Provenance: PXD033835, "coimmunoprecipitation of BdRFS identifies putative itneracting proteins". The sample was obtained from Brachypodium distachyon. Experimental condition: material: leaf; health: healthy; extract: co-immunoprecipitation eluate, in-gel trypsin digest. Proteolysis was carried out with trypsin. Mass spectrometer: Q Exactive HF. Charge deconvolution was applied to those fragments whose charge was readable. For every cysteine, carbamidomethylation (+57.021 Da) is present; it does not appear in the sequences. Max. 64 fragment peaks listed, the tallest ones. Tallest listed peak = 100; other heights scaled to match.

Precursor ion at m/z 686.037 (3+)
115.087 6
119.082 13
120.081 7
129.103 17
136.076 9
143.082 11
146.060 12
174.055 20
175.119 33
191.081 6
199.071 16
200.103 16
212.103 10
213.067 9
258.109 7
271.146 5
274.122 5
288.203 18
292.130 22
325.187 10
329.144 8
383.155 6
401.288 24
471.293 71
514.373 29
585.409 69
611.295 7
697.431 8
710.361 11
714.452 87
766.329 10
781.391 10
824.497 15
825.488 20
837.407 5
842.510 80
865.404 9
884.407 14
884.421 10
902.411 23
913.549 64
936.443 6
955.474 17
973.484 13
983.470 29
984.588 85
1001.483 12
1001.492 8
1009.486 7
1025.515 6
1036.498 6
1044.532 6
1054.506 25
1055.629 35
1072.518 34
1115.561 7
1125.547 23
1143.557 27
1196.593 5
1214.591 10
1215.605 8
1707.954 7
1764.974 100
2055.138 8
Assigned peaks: 175.119 [y1] | 288.203 [y2] | 401.288 [y3] | 514.373 [y4] | 585.409 [y5] | 714.452 [y6] | 842.510 [y7] | 913.549 [y8] | 984.588 [y9] | 1055.629 [y10] | 1707.954 [y16] | 1764.974 [y17] | 292.130 [b2] | 902.411 [b8] | 1001.483 [b9] | 1072.518 [b10] | 1143.557 [b11] | 1214.591 [b12] | 697.431 [y6-17] | 824.497 [y7-18] | 825.488 [y7-17] | 274.122 [b2-18] | 884.407 [b8-18] | 983.470 [b9-18] | 1054.506 [b10-18] | 1125.547 [b11-18] | 1196.593 [b12-18] | 973.484 [a9] | 1115.561 [a11] | 115.087 [int AA-28] | 143.082 [int AA] | 200.103 [int AQ] | 258.109 [int QE] | 329.144 [int AQE] | 1215.605 [b12 isotope]
Best candidate: TW(+3.99)GGRPENVAAAQEALLLR
Probability: 0.90
Also possible: nothing close
PTMs: oxidation to kynurenine on W2 | Formula: C89H146N28O28 | Monoisotopic mass: 2055.0861 Da | Backbone bonds with an ion: 13 of 18 | Observed mass: 2055.089 Da